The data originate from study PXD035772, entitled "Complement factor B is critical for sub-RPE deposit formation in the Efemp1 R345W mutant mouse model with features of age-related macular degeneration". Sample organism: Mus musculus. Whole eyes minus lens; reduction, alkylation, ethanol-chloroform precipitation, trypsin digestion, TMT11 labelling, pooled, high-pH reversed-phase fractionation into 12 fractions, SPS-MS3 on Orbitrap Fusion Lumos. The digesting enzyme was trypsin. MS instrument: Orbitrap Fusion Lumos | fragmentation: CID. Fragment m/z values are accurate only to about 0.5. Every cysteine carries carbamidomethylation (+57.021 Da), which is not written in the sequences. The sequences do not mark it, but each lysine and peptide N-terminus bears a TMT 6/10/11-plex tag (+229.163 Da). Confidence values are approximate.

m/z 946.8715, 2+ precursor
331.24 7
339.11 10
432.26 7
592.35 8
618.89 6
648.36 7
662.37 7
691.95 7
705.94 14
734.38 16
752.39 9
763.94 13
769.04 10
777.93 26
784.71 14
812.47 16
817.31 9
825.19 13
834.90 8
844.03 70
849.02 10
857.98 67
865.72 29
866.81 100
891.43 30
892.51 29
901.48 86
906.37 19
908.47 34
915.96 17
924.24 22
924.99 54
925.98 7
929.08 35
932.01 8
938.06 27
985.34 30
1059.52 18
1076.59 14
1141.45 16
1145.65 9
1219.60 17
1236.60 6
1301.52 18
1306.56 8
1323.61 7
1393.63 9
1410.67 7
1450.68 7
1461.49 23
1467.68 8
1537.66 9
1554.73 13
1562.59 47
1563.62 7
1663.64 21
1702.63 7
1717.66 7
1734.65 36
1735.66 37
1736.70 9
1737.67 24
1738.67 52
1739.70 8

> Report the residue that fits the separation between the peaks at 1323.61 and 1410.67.
Here the gap is 87.06, a match for serine (S) with its residue mass of 87.03.

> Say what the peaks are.
331.24 = b1; 339.11 = y2; 432.26 = b2; 592.35 = b3; 618.89 = b8(2+); 662.37 = b9(2+); 705.94 = b10(2+); 734.38 = b4-H2O; 752.39 = b4; 777.93 = b12(2+); 817.31 = y7; 857.98 = b13(2+); 891.43 = b5-NH3; 908.47 = b5; 938.06 = precursor-H2O(2+); 985.34 = y9; 1059.52 = b7-NH3; 1076.59 = b7; 1141.45 = y10; 1219.60 = b8-NH3; 1236.60 = b8; 1301.52 = y11; 1306.56 = b9-NH3; 1323.61 = b9; 1393.63 = b10-NH3; 1410.67 = b10; 1450.68 = b11-NH3; 1461.49 = y12; 1467.68 = b11; 1537.66 = b12-NH3; 1554.73 = b12; 1562.59 = y13; 1563.62 = y13+i

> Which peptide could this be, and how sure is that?
TTCCRPACSSGSCC
How sure: 0.99

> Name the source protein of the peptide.
Keratin associated protein 4-22 (Krtap4-22, B1AQA7), residues 276 to 289 (other genes whose proteins hold it: 5).

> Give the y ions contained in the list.
y2, y7, y9, y10, y11, y12 and y13.

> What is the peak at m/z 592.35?
The m/z 592.35 peak is b3, meaning the first 3 residues (TTC), charge 1+.

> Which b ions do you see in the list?
b1, b2, b3, b4, b5, b7, b8, b9, b10, b11, b12 and b13.